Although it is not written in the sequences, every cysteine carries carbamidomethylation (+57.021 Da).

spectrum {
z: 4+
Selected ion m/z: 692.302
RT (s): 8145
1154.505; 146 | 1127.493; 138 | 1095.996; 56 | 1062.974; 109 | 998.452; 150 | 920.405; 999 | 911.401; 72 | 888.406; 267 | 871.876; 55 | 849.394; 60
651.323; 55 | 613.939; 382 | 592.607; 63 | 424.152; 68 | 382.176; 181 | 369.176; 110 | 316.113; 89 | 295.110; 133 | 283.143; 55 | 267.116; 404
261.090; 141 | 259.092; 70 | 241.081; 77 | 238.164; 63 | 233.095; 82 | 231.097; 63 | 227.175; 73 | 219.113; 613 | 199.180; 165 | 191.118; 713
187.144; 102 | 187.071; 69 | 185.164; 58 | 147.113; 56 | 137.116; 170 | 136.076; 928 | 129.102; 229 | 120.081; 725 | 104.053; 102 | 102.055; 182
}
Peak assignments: {"920.405": "y14++", "136.076": "Imm-Y", "120.081": "Imm-F", "191.118": "a2+", "219.113": "b2+", "267.116": "int(YM-CO)", "613.939": "y14+++", "888.406": "y14-CH4SO++", "129.102": "y1-H2O+", "102.055": "Imm-E", "382.176": "b3+", "998.452": "y16++", "261.090": "int(ME)", "1127.493": "y18++", "295.110": "int(YM)", "1062.974": "y17++", "104.053": "Imm-M", "316.113": "int(EEG)", "233.095": "int(ME-CO)", "241.081": "int(EE-H2O)", "911.401": "y14-H2O++", "259.092": "int(EE)", "187.071": "int(EG)", "424.152": "int(YME)", "231.097": "int(EE-CO)", "147.113": "y1+", "871.876": "y13++"}
Top hit: AFYMEEGVPYCERDYEKM(ox)FGTK - fairly high, 90%
Modified residues: oxidation on M18
Monoisotopic mass: 2765.1812 Da
Bonds covered: 8 of 21
Source protein: PDZ and LIM domain protein 7 (PDLIM7, Q9NR12)
Taxon: Homo sapiens

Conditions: The sample was sourced from Homo sapiens. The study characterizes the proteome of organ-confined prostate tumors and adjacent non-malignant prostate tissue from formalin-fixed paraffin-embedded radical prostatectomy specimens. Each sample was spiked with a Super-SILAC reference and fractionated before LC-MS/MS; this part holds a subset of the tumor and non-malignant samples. Protease used: trypsin. Precursor fragmentation: HCD.